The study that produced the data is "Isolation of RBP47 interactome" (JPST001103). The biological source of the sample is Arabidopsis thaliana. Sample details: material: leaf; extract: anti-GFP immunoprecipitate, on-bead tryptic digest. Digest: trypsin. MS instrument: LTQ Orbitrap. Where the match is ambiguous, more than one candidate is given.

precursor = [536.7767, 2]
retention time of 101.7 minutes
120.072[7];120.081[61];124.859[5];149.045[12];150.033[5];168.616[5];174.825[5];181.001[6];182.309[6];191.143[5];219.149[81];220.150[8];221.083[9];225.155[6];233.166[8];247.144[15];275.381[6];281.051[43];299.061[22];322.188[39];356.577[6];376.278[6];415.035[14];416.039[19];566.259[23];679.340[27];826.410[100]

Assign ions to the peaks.
imm(F) 120.081
a2 219.149
a2 isotope 220.150
b2 247.144
y2 322.188
y4 566.259
y5 679.340
y6 826.410

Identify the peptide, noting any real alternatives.
FVFLEDFR
Certainty: very high

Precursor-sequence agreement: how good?
The expected m/z is 536.7767, making the error -0.1 ppm.

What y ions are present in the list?
y2, y4, y5 and y6.

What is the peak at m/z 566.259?
That peak, m/z 566.259, is y4: the last 4 residues (EDFR), charge 1+.

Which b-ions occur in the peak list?
b2.